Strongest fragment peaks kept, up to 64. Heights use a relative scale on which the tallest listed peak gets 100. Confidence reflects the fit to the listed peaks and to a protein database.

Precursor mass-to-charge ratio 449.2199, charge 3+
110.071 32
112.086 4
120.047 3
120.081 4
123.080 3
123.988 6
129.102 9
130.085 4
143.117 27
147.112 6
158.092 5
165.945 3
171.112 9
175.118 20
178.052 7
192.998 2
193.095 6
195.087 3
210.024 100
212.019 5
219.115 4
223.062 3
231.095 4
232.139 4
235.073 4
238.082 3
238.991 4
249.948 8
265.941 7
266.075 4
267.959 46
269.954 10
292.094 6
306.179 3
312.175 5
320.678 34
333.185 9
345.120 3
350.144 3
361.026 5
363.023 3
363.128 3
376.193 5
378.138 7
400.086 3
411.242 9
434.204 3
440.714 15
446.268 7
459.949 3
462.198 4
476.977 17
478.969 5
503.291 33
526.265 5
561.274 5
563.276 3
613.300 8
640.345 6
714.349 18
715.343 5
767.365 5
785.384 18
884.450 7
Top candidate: VAGSM[Oxidation]VATSDVHR
Conf.: 0.99
Close rivals: none in contention
Modified residues: oxidation on M5
Formula: C54H92N18O20S
Calculated monoisotopic mass: 1344.6456 Da
Error: -5.7 ppm
Intensity explained: 32%
From protein: Putative 2,3-bisphosphoglycerate-independent phosphoglycerate mutase (apgM, A0A0K2GIS0)
Position in protein: 248-260
Taxon: Nitrospira moscoviensis
Neutral mass: 1344.638 Da
Order not shown by the fragments: V1-A2, G3-M5
Assignments: 110.071: immonium H, 112.086: immonium R-NH3, 143.117: a2, 158.092: y1-NH3, 171.112: b2, 175.118: y1, 292.094: GSM[Oxidation] internal, 312.175: y2, 363.128: AGSM[Oxidation] internal, 411.242: y3, 434.204: a5, 462.198: b5, 526.265: y4, 561.274: b6, 613.300: y5, 714.349: y6, 715.343: b8-H2O, 767.365: y7-H2O, 785.384: y7, 884.450: y8

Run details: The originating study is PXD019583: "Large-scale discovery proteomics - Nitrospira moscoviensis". Derived from Nitrospira moscoviensis. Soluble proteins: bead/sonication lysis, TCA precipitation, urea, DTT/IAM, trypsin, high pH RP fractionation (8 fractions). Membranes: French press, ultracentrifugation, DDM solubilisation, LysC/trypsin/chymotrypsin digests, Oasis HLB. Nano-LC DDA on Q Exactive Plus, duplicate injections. Experimental condition: run type: fraction series; strain: M-1; genome: NZ_CP011801.1; material: cells; medium: NOB mineral salts medium with nitrite; setting: membrane bioreactor, steady state; extract: soluble protein fraction, high pH reversed-phase fractionated; fraction: high pH fraction 2. Digestion was done with trypsin.